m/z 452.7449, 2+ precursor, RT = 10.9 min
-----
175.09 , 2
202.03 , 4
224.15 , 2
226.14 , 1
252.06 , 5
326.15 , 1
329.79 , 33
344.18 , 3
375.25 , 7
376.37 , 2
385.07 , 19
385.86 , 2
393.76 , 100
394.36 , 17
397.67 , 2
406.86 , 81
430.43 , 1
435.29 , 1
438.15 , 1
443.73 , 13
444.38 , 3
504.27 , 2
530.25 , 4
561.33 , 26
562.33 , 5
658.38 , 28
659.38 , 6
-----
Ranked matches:
- SSAEEILR (confidence 75%)
- EDVVSSIR (confidence 5%)
Neutral mass: 903.475 Da
Fragment matches (first sequence):
-----
175.09 , 2 n/a
202.03 , 4 n/a
224.15 , 2 n/a
226.14 , 1 n/a
252.06 , 5 n/a
326.15 , 1 n/a
329.79 , 33 n/a
344.18 , 3 n/a
375.25 , 7 b4
376.37 , 2 b4 13C
385.07 , 19 n/a
385.86 , 2 n/a
393.76 , 100 n/a
394.36 , 17 n/a
397.67 , 2 n/a
406.86 , 81 n/a
430.43 , 1 n/a
435.29 , 1 n/a
438.15 , 1 n/a
443.73 , 13 precursor-H2O(2+)
444.38 , 3 n/a
504.27 , 2 b5
530.25 , 4 y4
561.33 , 26 n/a
562.33 , 5 n/a
658.38 , 28 n/a
659.38 , 6 n/a
-----

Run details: Digestion: trypsin. The fragmentation method was CID, and the measurements were made on LTQ Orbitrap. Expect fragment mass errors of up to 0.5 m/z.